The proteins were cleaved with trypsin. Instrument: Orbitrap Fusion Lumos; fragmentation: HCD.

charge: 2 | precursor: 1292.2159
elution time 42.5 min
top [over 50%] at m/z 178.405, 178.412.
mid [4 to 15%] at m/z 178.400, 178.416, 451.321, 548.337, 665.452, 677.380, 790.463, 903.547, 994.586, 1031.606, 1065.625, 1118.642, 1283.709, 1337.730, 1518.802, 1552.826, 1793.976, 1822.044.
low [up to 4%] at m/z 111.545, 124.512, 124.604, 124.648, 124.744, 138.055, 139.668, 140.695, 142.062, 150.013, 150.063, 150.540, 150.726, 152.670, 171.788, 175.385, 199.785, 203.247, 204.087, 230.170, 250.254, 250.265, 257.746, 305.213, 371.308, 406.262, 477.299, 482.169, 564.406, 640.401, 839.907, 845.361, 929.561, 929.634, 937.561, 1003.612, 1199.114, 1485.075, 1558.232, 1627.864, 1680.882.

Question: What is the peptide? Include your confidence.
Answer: [+304.2071]-TAAELLQSQGSQAGGSQTLK[+304.2071], very strong, 99%

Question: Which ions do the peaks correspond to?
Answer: intact tag = 305.213 | b1 = 406.262 | y1 = 451.321 | b2 = 477.299 | b3 = 548.337 | y2 = 564.406 | y3 = 665.452 | b4 = 677.380 | b5 = 790.463 | b6 = 903.547 | y6 = 937.561 | y7 = 994.586 | a7 = 1003.612 | b7 = 1031.606 | y8 = 1065.625 | b8 = 1118.642 | precursor-NH3 2+ = 1283.709 | y11 = 1337.730 | b12 = 1518.802 | y13 = 1552.826 | y14 = 1680.882 | y15 = 1793.976

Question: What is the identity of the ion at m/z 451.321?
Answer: It is y1 at m/z 451.321: the last residue (K), charge 1+.

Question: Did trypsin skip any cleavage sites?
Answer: No missed cleavages.

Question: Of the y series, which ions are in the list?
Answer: y1, y2, y3, y6, y7, y8, y11, y13, y14 and y15.

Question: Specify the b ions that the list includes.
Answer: b1, b2, b3, b4, b5, b6, b7, b8 and b12.